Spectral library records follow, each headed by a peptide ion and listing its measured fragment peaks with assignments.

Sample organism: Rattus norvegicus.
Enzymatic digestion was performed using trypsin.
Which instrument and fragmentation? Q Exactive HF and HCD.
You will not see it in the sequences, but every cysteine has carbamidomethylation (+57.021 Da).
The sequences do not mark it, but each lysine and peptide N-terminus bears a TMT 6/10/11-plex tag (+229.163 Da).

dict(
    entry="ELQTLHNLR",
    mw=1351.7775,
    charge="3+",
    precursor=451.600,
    data=[(101.072, 225, "imm(Q)"), (102.055, 97, "imm(E)"), (110.072, 807, "imm(H)"), (120.081, 129), (136.076, 64), (156.077, 104), (175.119, 384, "y1"), (216.953, 97), (216.973, 122), (216.993, 60), (217.568, 104), (217.603, 131), (230.172, 171, "cleaved tag"), (248.181, 133), (251.103, 85), (252.110, 98, "internal-HN"), (270.157, 328, "y4 2+"), (288.203, 113, "y2"), (359.212, 285, "b1"), (376.277, 96), (400.277, 82), (401.213, 84), (402.248, 420, "y3"), (444.302, 66, "a2"), (472.298, 467, "b2"), (477.325, 63), (489.322, 206), (522.283, 83, "y4-NH3"), (539.305, 999, "y4"), (599.364, 74), (600.356, 407, "b3"), (626.328, 64), (652.389, 243, "y5"), (673.408, 64, "a4"), (683.395, 120, "b4-H2O"), (684.385, 67), (701.405, 393, "b4"), (753.444, 132, "y6"), (754.438, 93), (814.487, 120, "b5")]
)
Assignment confidence: confident

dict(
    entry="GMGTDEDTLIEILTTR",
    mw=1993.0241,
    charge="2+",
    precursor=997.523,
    data=[(110.832, 543), (110.888, 590), (110.944, 263), (175.120, 517, "y1"), (216.588, 273), (216.608, 291), (216.629, 151), (230.171, 835, "cleaved tag"), (287.192, 383, "b1"), (376.276, 387), (390.238, 195, "a2"), (418.235, 321, "b2"), (490.301, 188, "y4"), (566.266, 219), (575.270, 161), (576.303, 182, "b4"), (603.383, 506, "y5"), (691.327, 999, "b5"), (765.423, 197), (790.387, 163), (820.378, 158, "b6"), (836.453, 202), (935.397, 814, "b7"), (966.528, 263), (969.512, 264), (975.508, 445), (988.512, 589, "precursor-H2O 2+"), (989.020, 792, "precursor-NH3 2+"), (1036.447, 194, "b8"), (1059.645, 743, "y9"), (1149.536, 306, "b9"), (1174.670, 231, "y10"), (1262.612, 249, "b10"), (1303.715, 528, "y11"), (1391.660, 335, "b11"), (1392.655, 357, "b11 13C"), (1504.743, 160, "b12"), (1576.797, 186, "y14"), (1835.913, 184), (1836.910, 500)]
)
Assignment confidence: confident

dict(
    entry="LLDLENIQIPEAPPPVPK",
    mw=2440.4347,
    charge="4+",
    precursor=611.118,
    data=[(101.072, 132, "imm(Q)"), (102.056, 194, "imm(E)"), (120.081, 711), (201.088, 174), (216.756, 286), (230.171, 289, "cleaved tag"), (237.168, 171, "y2 2+"), (245.165, 236), (273.160, 193), (298.140, 170, "internal-PEA"), (353.212, 178), (355.070, 389), (356.071, 472), (376.277, 469, "y1"), (383.755, 233, "y5 2+"), (388.728, 328), (401.219, 262), (432.283, 282, "y6 2+"), (453.252, 209), (473.330, 999, "y2"), (530.350, 375), (547.257, 228), (561.364, 268), (571.366, 133, "b3"), (601.876, 265), (643.438, 121), (669.452, 147, "y4"), (674.447, 189), (684.449, 141, "b4"), (705.416, 281), (766.504, 146, "y5"), (776.452, 202), (813.496, 209, "b5"), (821.515, 154), (905.493, 198), (927.536, 416, "b6"), (976.532, 540), (1062.607, 131), (1063.606, 161), (1123.602, 125)]
)
Assignment confidence: confident

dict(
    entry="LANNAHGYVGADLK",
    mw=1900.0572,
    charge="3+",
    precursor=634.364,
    data=[(110.072, 999, "imm(H)"), (175.119, 306), (230.170, 558, "cleaved tag"), (241.082, 168), (248.182, 114), (298.104, 182), (330.706, 167), (359.212, 126), (376.276, 604, "y1"), (415.288, 102), (425.742, 93, "b6 2+"), (435.772, 110), (454.253, 237, "b7 2+"), (459.255, 100), (489.360, 135, "y2"), (521.303, 111), (523.345, 323), (535.782, 124, "b8 2+"), (547.667, 122), (548.292, 208), (549.299, 706), (618.376, 120), (626.360, 103), (642.920, 118), (643.416, 142), (660.405, 231), (693.436, 98), (705.407, 136), (713.415, 229, "b5"), (732.449, 238, "y5"), (743.961, 99), (778.439, 130), (779.448, 180), (792.490, 135), (831.509, 104, "y6"), (867.437, 118), (869.419, 112), (870.563, 250), (909.524, 115), (1110.602, 175)]
)
Assignment confidence: confident